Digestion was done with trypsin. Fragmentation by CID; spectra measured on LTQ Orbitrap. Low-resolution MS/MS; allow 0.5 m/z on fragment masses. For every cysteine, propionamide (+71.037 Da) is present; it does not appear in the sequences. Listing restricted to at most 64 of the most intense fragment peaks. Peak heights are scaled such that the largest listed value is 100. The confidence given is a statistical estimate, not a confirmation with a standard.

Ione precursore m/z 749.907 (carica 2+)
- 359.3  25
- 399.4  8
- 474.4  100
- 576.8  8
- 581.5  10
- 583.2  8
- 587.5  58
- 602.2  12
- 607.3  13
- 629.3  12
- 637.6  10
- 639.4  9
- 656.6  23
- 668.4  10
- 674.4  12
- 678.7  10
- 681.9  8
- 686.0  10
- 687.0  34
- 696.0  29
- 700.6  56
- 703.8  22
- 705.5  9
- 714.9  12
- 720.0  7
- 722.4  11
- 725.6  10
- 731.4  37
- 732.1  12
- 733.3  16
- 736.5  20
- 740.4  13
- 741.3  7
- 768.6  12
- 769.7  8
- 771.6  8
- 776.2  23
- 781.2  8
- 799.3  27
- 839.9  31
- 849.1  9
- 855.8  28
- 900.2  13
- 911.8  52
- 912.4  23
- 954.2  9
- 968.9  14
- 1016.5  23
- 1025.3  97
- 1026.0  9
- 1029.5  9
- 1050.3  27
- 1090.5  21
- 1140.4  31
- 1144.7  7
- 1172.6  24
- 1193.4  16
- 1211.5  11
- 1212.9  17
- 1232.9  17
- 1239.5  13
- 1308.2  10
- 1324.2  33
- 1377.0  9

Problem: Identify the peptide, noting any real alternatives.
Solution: GAILDEEALIDALR
Probability: 0.99

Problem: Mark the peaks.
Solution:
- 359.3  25 y3
- 399.4  8 ?
- 474.4  100 y4
- 576.8  8 ?
- 581.5  10 ?
- 583.2  8 ?
- 587.5  58 y5
- 602.2  12 ?
- 607.3  13 ?
- 629.3  12 y11²⁺
- 637.6  10 ?
- 639.4  9 ?
- 656.6  23 ?
- 668.4  10 ?
- 674.4  12 ?
- 678.7  10 ?
- 681.9  8 ?
- 686.0  10 y12²⁺
- 687.0  34 ?
- 696.0  29 ?
- 700.6  56 y6
- 703.8  22 ?
- 705.5  9 ?
- 714.9  12 ?
- 720.0  7 ?
- 722.4  11 ?
- 725.6  10 ?
- 731.4  37 ?
- 732.1  12 ?
- 733.3  16 ?
- 736.5  20 ?
- 740.4  13 ?
- 741.3  7 ?
- 768.6  12 ?
- 769.7  8 ?
- 771.6  8 y7
- 776.2  23 ?
- 781.2  8 b8-H2O
- 799.3  27 b8
- 839.9  31 ?
- 849.1  9 ?
- 855.8  28 ?
- 900.2  13 ?
- 911.8  52 ?
- 912.4  23 b9
- 954.2  9 ?
- 968.9  14 ?
- 1016.5  23 ?
- 1025.3  97 b10
- 1026.0  9 ?
- 1029.5  9 y9
- 1050.3  27 ?
- 1090.5  21 ?
- 1140.4  31 b11
- 1144.7  7 y10
- 1172.6  24 ?
- 1193.4  16 b12-H2O
- 1211.5  11 b12
- 1212.9  17 ?
- 1232.9  17 ?
- 1239.5  13 ?
- 1308.2  10 ?
- 1324.2  33 ?
- 1377.0  9 ?

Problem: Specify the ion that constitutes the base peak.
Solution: The ion y4 gives the peak at m/z 474.4; it corresponds to the last 4 residues (DALR), charge 1+.